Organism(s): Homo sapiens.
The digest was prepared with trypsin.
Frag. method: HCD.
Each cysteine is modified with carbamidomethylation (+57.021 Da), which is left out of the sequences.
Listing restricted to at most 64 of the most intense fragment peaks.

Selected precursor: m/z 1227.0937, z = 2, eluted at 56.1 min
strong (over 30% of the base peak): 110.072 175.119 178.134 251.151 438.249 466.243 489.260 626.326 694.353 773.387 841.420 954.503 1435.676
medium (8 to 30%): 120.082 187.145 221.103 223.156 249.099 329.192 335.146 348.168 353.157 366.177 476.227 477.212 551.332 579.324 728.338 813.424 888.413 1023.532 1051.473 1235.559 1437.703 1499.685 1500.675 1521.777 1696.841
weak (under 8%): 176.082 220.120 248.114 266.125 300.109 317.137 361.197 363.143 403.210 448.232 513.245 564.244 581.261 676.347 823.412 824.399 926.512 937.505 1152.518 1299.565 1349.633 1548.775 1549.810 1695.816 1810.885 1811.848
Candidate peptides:
- ISQHLDFISIM(+15.99)TYDFHGAWR, 99%
Modified residues: oxidation on M11
Molecular formula: C113H161N29O31S
Precursor error: +3.8 ppm
Backbone bonds with an ion: 14 of 19
From protein: Chitinase-3-like protein 1 (CHI3L1, P36222)
Residues: 194-213
Species: Homo sapiens
Neutral mass: 2452.173 Da
Residues the ladder does not order: I1-H4, S9-I10, G17-A18
Peak annotations:
mz,ion
175.119,y_1
361.197,y_2
489.260,y_4
626.326,y_5
773.387,y_6
888.413,y_7
1051.473,y_8
1152.518,y_9
1299.565,y_10
1499.685,y_12
466.243,b_4
579.324,b_5
694.353,b_6
841.420,b_7
954.503,b_8
1235.559,y_10-CH4SO
1435.676,y_12-CH4SO
448.232,b_4-H2O
676.347,b_6-H2O
823.412,b_7-H2O
824.399,b_7-NH3
1023.532,b_9-H2O
438.249,a_4
551.332,a_5
813.424,a_7
926.512,a_8
223.156,internal HL-CO
251.151,internal HL
266.125,internal QH
335.146,internal SQH-H2O
353.157,internal SQH
366.177,internal HLD
513.245,internal HLDF
110.072,immonium H
120.082,immonium F